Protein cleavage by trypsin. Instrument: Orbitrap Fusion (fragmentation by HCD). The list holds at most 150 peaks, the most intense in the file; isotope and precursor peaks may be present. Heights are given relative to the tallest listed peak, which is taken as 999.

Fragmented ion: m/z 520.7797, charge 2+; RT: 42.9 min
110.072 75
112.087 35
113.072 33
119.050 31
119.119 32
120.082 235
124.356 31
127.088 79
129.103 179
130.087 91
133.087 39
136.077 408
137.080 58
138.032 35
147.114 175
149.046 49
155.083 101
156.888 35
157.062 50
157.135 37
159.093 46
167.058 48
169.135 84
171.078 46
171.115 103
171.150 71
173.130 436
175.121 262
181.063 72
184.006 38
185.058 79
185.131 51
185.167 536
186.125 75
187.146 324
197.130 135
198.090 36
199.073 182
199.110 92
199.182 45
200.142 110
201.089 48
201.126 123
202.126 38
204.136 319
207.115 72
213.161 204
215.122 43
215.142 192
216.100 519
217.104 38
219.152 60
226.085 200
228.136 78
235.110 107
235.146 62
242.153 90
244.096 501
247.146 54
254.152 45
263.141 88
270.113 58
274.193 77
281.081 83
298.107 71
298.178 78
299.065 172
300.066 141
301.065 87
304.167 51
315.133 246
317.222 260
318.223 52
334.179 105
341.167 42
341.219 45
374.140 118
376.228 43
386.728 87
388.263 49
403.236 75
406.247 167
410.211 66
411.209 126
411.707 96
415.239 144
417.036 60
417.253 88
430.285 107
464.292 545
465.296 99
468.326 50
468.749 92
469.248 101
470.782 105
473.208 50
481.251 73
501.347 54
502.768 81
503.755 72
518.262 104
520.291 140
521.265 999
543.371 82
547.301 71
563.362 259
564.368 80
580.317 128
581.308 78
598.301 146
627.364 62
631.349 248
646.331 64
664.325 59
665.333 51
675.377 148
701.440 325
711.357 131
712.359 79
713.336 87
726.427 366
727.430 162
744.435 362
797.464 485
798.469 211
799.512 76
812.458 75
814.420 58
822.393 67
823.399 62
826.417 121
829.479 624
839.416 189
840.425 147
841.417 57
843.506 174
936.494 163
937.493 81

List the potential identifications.
NEAYVFLGK
Confidence: near certain, 99%

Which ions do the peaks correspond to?
147.114 y1+, 204.136 y2+, 317.222 y3+, 464.292 y4+, 563.362 y5+, 726.427 y6+, 797.464 y7+, 244.096 b2+, 315.133 b3+, 129.103 y1-H2O+, 130.087 y1-NH3+, 186.125 y2-H2O+, 226.085 b2-H2O+, 298.107 b3-NH3+, 216.100 a2+, 334.179 internal AYV, 410.211 internal YVF, 417.253 internal VFLG, 481.251 internal AYVF, 120.082 immonium F, 136.077 immonium Y, 137.080 immonium Y 13C, 217.104 a2+ 13C, 318.223 y3+ 13C, 465.296 y4+ 13C, 564.368 y5+ 13C, 727.430 y6+ 13C, 798.469 y7+ 13C
Looks chimeric with: VLQSALAAIR, charge 2, m/z 521.33; its peaks: 175.121 y1+, 213.161 b2+, 341.219 b3+, 430.285 y4+, 543.371 y5+, 701.440 y7+